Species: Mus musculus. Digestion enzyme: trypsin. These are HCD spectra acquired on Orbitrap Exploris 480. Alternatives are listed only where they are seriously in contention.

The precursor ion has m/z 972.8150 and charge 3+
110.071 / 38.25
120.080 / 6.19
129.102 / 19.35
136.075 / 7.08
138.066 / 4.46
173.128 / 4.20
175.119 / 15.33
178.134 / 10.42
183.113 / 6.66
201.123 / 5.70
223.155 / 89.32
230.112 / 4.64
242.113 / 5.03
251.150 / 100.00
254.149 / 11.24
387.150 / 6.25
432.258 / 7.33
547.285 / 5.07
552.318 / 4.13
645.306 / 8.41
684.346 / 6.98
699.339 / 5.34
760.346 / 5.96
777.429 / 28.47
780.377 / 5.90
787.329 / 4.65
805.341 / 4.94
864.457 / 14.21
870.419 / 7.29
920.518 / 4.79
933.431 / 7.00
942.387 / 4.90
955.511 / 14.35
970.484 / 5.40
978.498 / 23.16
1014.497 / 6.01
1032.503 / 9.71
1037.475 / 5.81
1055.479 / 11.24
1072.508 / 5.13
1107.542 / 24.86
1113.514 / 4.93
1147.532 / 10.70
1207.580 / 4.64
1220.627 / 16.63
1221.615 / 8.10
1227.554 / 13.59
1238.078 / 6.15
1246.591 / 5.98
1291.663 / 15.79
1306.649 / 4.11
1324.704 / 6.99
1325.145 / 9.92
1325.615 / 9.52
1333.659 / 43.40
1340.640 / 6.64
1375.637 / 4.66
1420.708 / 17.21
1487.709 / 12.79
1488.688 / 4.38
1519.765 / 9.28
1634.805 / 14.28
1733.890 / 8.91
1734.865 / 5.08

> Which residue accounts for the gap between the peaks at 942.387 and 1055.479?
Gap 113.092: leucine or isoleucine (L/I), residue mass 113.084.

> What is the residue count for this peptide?
Its length is 27 residues.

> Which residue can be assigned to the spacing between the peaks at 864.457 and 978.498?
The gap is 114.041, which matches asparagine (N), residue mass 114.043.

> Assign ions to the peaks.
175.12 (y1 +R) | 552.32 (y4 +TYI) | 777.43 (y7 +PGA) | 864.46 (y8 +S) | 978.50 (y9 +N) | 1107.54 (y10 +E) | 1220.63 (y11 +L) | 1291.66 (y12 +A) | 1420.71 (y13 +E) | 1519.77 (y14 +V) | 1634.81 (y15 +D) | 1733.89 (y16 +V) | 1333.66 (y25++) | 251.15 (b2 +HL) | 942.39 (b9) | 1055.48 (b10 +L) | 699.34 (b13++ +KVD) | 1325.15 (y25-NH3++) | 1037.48 (b10-H2O) | 223.16 (a2) | 173.13 (internal SL-CO) | 183.11 (internal SL-H2O) | 201.12 (internal SL) | 230.11 (internal GAT) | 242.11 (internal SPG) | 387.15 (internal PSSD) | 110.07 (Imm-H) | 136.08 (Imm-Y)

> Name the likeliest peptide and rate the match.
1. HLPSSDSMSLKVDVEALENSPGATYIR (0.99)